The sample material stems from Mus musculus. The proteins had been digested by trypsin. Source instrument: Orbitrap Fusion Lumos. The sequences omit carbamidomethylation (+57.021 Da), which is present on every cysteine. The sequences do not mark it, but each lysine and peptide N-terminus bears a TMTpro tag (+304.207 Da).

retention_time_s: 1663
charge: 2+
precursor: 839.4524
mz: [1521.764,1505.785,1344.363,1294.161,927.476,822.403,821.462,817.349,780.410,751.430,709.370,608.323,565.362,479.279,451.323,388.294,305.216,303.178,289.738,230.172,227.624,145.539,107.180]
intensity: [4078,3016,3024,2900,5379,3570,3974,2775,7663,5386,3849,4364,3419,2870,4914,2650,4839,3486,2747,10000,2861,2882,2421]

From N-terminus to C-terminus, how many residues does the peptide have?
10 residues.

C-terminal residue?
Lysine (K).

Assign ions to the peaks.
451.323 → y1 +K
565.362 → y2 +N
751.430 → y4 +GE
479.279 → b2 +SS
608.323 → b3 +E
709.370 → b4 +T
780.410 → b5 +A
927.476 → b6 +F
305.216 → cleaved tag

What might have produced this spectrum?
1) SSETAFGENK 99%

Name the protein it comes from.
5-azacytidine-induced protein 2 (Azi2, Q9QYP6), residues 370 to 379.

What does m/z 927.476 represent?
You are looking at b6 at m/z 927.476, which corresponds to the first 6 residues (SSETAF), charge 1+.